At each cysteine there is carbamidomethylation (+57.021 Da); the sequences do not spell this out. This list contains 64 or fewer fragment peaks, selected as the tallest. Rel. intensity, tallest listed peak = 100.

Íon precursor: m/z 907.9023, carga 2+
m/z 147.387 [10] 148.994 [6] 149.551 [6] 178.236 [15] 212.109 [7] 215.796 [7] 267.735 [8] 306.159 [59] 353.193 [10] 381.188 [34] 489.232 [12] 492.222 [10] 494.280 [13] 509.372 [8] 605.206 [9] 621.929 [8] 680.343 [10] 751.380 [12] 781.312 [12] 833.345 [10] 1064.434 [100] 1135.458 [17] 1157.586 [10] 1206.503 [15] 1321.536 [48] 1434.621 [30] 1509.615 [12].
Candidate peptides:
  GSVHLDAAPADSSDADMR: probable
Chemical formula: C72H115N23O30S
Calculated mass: 1813.7901 Da
Mass error: -0.0 ppm
Cleavages seen: 8 of 17
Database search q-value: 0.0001
Protein: Protein hook (LOC113496462, A0A7E5VTM7)
Location: 163-180
Precursor neutral mass: 1813.790 Da
Peak labels:
- y2, 306.16
- a4, 353.19
- b4, 381.19
- y4, 492.22
- b5, 494.28
- b7, 680.34
- b8, 751.38
- y7, 781.31
- y10, 1064.43
- y11, 1135.46
- y12, 1206.50
- y13, 1321.54
- y14, 1434.62
- b16, 1509.62

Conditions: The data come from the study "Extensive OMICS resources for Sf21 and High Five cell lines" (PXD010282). The study covers Spodoptera frugiperda and Trichoplusia ni. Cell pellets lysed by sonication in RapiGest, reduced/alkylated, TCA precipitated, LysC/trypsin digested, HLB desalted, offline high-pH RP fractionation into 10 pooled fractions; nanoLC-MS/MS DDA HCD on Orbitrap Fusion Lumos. Sample details: strain: High Five; material: cells; extract: tryptic peptides, high pH reversed-phase prefractionated; method: MaxQuant Andromeda peak list, HCD FTMS. Protein digestion was performed with trypsin. Note that fragments of known charge are reported as if singly charged.